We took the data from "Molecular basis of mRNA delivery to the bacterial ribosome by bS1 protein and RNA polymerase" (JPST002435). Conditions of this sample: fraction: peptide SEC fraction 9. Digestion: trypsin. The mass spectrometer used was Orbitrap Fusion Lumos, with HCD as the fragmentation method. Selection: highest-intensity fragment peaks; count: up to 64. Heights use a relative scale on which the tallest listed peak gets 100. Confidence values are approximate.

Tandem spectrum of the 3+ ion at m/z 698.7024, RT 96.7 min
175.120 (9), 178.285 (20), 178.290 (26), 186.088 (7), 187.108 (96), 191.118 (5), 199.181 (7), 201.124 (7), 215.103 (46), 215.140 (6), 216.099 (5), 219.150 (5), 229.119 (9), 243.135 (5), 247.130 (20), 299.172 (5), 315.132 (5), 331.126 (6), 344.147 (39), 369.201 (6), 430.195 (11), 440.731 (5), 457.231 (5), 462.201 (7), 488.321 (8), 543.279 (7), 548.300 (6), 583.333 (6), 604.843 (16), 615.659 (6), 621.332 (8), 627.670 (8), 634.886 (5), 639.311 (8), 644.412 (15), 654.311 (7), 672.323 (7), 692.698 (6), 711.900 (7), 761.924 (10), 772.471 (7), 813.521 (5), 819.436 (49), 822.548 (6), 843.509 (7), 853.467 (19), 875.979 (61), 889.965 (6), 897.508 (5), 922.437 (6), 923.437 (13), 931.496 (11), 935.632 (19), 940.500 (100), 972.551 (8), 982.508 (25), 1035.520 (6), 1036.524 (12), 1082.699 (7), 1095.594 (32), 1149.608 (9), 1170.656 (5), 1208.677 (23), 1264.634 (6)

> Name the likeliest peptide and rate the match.
DVEIDTNVIIEGNVTLGHR
Assignment confidence: 99%
Next best: none in contention

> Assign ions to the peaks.
175.12: y1; 187.11: a2; 201.12: VT internal; 215.10: b2; 215.14: TL internal; 216.10: TN internal; 229.12: VE internal; 243.14: EI internal; 331.13: DTN internal; 344.15: b3; 369.20: y3; 430.20: DTNV internal; 457.23: b4; 548.30: y10++; 583.33: y5; 604.84: y11++; 692.70: parent-H2O+++; 761.92: y14++; 819.44: y15++; 853.47: y8; 875.98: y16++; 931.50: y17-H2O++; 940.50: y17++; 982.51: y9; 1095.59: y10; 1208.68: y11
Probably co-isolated: NANPEILQQLEAQGVSILR (3+, m/z 698.39): 186.09: b2; 488.32: y4; 639.31: b6; 644.41: y6; 772.47: y7; 843.51: y8; 972.55: y9